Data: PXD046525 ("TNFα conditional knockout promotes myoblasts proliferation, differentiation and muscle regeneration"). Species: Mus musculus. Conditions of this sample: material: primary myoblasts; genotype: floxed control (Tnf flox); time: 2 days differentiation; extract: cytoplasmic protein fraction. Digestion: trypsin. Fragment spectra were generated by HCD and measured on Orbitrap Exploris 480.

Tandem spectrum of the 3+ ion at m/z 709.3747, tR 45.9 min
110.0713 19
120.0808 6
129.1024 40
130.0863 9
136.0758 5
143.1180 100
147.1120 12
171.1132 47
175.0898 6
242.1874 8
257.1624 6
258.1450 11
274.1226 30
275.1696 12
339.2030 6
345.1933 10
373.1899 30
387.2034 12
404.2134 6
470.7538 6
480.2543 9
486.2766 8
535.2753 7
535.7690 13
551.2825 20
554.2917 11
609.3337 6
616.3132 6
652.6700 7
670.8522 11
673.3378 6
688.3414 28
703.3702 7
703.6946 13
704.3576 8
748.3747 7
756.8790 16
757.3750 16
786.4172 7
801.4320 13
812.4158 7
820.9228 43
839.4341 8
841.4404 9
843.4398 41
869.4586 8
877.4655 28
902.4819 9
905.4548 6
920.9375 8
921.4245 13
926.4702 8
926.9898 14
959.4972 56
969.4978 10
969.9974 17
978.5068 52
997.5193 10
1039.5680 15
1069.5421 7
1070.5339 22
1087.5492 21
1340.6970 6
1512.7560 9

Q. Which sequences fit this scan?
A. AVCVLKGDGPVQGTIHFEQK (99%)

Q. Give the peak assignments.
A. 110.0713 is imm H, 120.0808 is imm F, 129.1024 is y1-18, 130.0863 is y1-17, 143.1180 is a2, 147.1120 is y1, 171.1132 is b2, 242.1874 is internal LK, 257.1624 is y2-18, 258.1450 is y2-17, 274.1226 is b3, 275.1696 is y2, 345.1933 is a4, 373.1899 is b4, 404.2134 is y3, 470.7538 is b10^2, 480.2543 is y8^2, 486.2766 is b5, 535.2753 is y9-18^2, 535.7690 is y9-17^2, 551.2825 is y4, 652.6700 is y18^3, 670.8522 is y12^2, 688.3414 is y5, 703.3702 is precursor-18^3, 703.6946 is precursor-17^3, 748.3747 is y14-17^2, 756.8790 is y14^2, 757.3750 is y14^2 iso1, 786.4172 is b8, 801.4320 is y6, 812.4158 is y15-17^2, 820.9228 is y15^2, 843.4398 is b9, 877.4655 is y16^2, 902.4819 is y7, 926.4702 is b18^2, 926.9898 is y17^2, 959.4972 is y8, 969.4978 is y18-18^2, 969.9974 is y18-17^2, 978.5068 is y18^2, 1039.5680 is b11, 1069.5421 is y9-18, 1070.5339 is y9-17, 1087.5492 is y9, 1340.6970 is y12, 1512.7560 is y14